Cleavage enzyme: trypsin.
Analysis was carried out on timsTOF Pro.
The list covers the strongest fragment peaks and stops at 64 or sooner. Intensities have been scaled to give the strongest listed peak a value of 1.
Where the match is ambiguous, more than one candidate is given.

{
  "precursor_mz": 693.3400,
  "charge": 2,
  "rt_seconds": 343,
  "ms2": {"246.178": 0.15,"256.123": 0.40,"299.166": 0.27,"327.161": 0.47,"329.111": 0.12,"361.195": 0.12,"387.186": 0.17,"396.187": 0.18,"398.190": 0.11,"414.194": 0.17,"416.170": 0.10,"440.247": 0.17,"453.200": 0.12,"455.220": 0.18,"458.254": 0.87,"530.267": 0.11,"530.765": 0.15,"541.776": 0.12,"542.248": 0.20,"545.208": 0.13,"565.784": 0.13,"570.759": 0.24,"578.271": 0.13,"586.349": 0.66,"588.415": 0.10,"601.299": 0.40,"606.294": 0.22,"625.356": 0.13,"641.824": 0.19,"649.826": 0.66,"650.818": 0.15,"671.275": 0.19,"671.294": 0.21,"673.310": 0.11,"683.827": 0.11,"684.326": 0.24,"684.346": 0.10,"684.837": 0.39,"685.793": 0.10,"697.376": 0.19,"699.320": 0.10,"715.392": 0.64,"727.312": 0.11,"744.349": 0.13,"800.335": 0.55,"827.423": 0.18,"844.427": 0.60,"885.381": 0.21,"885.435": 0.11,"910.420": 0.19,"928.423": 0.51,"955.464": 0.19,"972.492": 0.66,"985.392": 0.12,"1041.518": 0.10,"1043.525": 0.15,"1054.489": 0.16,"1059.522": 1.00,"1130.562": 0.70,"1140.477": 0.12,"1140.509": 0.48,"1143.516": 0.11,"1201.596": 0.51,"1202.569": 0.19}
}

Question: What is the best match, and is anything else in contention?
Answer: SPAASQEEKPDVK 0.99

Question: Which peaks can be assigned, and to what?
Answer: y2 (246.178), b3 (256.123), a4 (299.166), b4 (327.161), internal EEK (387.186), b5-H2O (396.187), b5 (414.194), y4-H2O (440.247), internal PAASQ (455.220), y4 (458.254), y9²⁺ (530.267), b6 (542.248), y10²⁺ (565.784), b11²⁺ (570.759), y5 (586.349), y11²⁺ (601.299), y12²⁺ (649.826), b7 (671.294), p-H2O²⁺ (684.346), p-NH3²⁺ (684.837), y6-H2O (697.376), y6 (715.392), b8 (800.335), y7 (844.427), b9-H2O (910.420), b9 (928.423), y8-NH3 (955.464), y8 (972.492), y9-H2O (1041.518), y9 (1059.522), y10 (1130.562), b11 (1140.509), y11 (1201.596)

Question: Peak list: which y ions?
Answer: y2, y4, y5, y6, y7, y8, y9, y10, y11 and y12.

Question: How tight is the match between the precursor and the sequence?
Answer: The calculated m/z is 693.3490, so the error is -13.0 ppm.